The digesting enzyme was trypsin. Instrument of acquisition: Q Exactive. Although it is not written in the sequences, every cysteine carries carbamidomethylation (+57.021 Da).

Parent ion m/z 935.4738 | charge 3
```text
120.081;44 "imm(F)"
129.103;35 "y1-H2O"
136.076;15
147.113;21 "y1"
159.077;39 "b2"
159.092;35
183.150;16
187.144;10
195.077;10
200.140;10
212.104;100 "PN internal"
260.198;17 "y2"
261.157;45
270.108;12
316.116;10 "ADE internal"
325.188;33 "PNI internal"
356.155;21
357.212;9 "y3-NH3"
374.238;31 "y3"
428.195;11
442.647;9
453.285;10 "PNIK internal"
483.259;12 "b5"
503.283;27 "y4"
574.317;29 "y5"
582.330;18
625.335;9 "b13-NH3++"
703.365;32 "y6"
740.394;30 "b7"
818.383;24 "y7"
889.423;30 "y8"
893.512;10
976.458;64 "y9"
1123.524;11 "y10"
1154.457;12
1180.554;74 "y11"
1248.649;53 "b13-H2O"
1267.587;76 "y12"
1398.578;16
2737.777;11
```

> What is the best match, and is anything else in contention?
SAPNIKEPITGGTGTISGFSADEAENLK
Assignment confidence: very strong

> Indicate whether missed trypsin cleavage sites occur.
The chain stayed uncut after K6, which makes 1.